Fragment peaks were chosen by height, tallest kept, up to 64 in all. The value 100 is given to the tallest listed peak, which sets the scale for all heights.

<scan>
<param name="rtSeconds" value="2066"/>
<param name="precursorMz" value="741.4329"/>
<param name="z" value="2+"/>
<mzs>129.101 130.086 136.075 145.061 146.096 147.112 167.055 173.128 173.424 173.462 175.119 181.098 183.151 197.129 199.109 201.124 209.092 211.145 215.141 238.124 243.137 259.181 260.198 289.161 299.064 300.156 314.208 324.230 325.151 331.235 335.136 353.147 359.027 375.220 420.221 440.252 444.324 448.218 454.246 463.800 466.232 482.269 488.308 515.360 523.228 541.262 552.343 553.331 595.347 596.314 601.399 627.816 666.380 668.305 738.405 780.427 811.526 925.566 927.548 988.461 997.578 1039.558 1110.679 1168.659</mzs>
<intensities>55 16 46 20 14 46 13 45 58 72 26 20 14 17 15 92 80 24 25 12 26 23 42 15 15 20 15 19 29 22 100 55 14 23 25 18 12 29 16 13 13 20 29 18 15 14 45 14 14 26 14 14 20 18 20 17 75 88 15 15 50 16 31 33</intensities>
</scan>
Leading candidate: SLIENPEALAIALK - 0.99
Modified residues: none; Chemical formula: C67H116N16O21; Monoisotopic mass: 1480.8501 Da; Precursor mass error: +0.8 ppm; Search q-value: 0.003; From protein: Cell division protein FtsA (ftsA, D5RBA7); Organism: Fusobacterium nucleatum; Measured neutral mass: 1480.851 Da
Peaks accounted for:
- 201.124: b2
- 925.566: y9
- 129.101: y1-H2O
- 147.112: y1
- 173.128: a2
- 260.198: y2
- 1168.659: y11
- 331.235: y3
- 515.360: y5
- 130.086: y1-NH3
- 314.208: b3
- 595.347: internal PEALAI
- 444.324: y4

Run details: Sample: Fusobacterium nucleatum subsp. nucleatum ATCC 23726. The sample: strain: ATCC 23726. Peptides were generated by digestion with trypsin. Fragmentation: HCD; instrument: Orbitrap Fusion.